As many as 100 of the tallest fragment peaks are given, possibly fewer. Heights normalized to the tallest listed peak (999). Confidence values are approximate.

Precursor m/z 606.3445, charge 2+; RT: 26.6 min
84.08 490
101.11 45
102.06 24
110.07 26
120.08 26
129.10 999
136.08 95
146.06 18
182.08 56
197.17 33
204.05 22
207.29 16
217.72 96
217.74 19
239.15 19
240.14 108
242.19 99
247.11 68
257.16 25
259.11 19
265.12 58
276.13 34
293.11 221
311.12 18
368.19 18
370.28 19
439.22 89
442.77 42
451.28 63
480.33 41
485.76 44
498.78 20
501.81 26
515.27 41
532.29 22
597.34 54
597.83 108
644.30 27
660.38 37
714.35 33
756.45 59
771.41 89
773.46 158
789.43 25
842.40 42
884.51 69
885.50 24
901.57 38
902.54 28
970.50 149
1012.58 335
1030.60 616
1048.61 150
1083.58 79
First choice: KLKQFQKEY
Assignment confidence: near certain, 99%
Lower-ranked matches: none
Mods: none
Theoretical neutral mass: 1210.6710 Da
Mass error: +2.8 ppm
Explained intensity: 60%
From protein: DEP domain-containing protein 1A (DEPDC1, Q5TB30)
Residues: 763-771
Organism: Homo sapiens
Order not shown by the fragments: F5-Q6
Identified fragments:
84.08: Imm-K-NH3
101.11: a1+
102.06: Imm-E
120.08: Imm-F
136.08: Imm-Y
182.08: y1+
242.19: b2+
257.16: internal KQ
276.13: internal QF
293.11: y2-H2O+
311.12: y2+
370.28: b3+
439.22: y3+
442.77: b7-NH3++
451.28: b7++
480.33: b4-H2O+
485.76: y7++
532.29: internal KQFQ
597.34: p-H2O++
597.83: p-NH3++
714.35: y5+
756.45: b6-NH3+
773.46: b6+
842.40: y6+
901.57: b7+
970.50: y7+
1012.58: b8-H2O+
1030.60: b8+
1083.58: y8+

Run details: Taxonomy: Homo sapiens. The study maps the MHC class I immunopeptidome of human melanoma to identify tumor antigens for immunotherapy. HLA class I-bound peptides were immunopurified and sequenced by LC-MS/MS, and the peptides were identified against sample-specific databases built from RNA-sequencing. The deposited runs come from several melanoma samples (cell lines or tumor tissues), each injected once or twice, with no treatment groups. Sample conditions: extract: MHC class I immunoprecipitated peptides. These peptides were analyzed without prior protease digestion. Recorded on orbitrap.